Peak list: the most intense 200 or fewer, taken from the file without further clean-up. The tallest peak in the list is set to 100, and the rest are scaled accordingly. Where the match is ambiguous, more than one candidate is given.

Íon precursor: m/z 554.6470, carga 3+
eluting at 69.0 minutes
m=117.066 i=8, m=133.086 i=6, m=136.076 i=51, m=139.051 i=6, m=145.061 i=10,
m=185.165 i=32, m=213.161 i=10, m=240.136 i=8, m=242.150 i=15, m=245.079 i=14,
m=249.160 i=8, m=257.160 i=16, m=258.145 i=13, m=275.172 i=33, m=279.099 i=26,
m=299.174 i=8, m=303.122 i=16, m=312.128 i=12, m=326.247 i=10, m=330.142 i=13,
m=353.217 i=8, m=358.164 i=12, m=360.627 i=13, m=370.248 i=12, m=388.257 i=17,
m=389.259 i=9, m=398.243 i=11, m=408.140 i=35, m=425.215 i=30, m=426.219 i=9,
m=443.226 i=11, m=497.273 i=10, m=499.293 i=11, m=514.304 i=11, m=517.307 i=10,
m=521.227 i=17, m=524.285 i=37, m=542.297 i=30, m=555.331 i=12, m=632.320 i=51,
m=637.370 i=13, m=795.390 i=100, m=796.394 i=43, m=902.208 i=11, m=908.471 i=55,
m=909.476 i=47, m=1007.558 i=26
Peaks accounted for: 795.390 (y6+) | 908.471 (y7+) | 136.076 (immonium Y) | 632.320 (y5+) | 909.476 (y7+ isotope) | 796.394 (y6+ isotope) | 524.285 (b7-H2O+) | 408.140 (YDE internal) | 275.172 (y2+) | 185.165 (LV-CO internal) | 425.215 (b6-H2O+) | 542.297 (b7+) | 279.099 (YD internal) | 1007.558 (y8+) | 388.257 (y3+) | 521.227 (IYDE internal) | 257.160 (y2-H2O+) | 242.150 (IQ internal) | 245.079 (DE internal) | 258.145 (y2-NH3+) | 330.142 (b5+) | 637.370 (b8-H2O+) | 312.128 (b5-H2O+) | 358.164 (DEI internal) | 370.248 (y3-H2O+) | 443.226 (b6+) | 499.293 (y4-H2O+) | 145.061 (b2+) | 326.247 (LVL internal) | 517.307 (y4+) | 213.161 (LV internal) | 389.259 (y3+ isotope) | 426.219 (b6-H2O+ isotope) | 117.066 (a2+) | 299.174 (GGAL internal)
Likeliest peptide: GSGGALVLVIYDEIQK - 0.99
PTMs: none; Monoisotopic mass: 1660.9036 Da; Mass error: +9.4 ppm; Explained intensity: 88%; Precursor neutral mass: 1660.919 Da

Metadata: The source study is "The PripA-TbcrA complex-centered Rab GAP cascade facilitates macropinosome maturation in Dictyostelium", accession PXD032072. The sample originates from Dictyostelium discoideum. Proteins were proteolysed with trypsin. The spectra come from Q Exactive, and fragmentation was by HCD.